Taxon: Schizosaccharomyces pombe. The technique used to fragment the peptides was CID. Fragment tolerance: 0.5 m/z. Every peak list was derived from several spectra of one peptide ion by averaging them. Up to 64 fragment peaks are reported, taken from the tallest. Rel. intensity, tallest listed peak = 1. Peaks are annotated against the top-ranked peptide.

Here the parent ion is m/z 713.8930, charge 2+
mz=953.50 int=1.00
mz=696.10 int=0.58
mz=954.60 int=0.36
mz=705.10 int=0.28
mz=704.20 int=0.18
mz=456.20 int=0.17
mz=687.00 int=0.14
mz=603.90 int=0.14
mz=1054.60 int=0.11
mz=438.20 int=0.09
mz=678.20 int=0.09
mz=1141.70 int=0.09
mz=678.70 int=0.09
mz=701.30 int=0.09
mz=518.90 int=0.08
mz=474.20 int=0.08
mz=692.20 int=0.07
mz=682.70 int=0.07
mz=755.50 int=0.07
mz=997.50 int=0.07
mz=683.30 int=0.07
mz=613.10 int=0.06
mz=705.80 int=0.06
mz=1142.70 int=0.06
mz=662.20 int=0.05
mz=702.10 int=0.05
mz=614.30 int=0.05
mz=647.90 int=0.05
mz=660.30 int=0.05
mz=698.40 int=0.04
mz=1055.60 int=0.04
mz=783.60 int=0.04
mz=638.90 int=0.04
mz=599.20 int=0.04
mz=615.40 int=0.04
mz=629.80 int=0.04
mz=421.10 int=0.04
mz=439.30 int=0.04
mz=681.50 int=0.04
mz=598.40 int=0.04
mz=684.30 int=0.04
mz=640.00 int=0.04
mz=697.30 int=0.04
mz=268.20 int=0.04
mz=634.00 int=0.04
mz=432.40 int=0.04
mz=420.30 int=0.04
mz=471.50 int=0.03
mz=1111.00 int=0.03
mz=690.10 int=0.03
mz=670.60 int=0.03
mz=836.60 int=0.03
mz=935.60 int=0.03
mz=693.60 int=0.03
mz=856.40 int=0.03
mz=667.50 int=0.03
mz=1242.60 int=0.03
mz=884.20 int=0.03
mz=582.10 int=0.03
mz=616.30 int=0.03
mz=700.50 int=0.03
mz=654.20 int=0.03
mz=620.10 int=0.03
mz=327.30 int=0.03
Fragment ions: 755.50 y_7, 953.50 y_9 +PT, 1054.60 y_10 +T, 1141.70 y_11 +S, 1242.60 y_12 +T, 474.20 b_5, 935.60 y_9-H2O, 268.20 b_3-H2O, 456.20 b_5-H2O, 654.20 b_7-H2O, 705.10 precursor-H2O++, 954.60 y_9 M+1, 1055.60 y_10 M+1, 1142.70 y_11 M+1
Top hit: SPTSTPTPLIDAVK - 99%
Monoisotopic mass: 1425.7715 Da; Matched intensity: 43%; Cleavages seen: 5 of 13; Species: Schizosaccharomyces pombe; Stretches of unproven order: S1-P2, P6-T7, P8-K14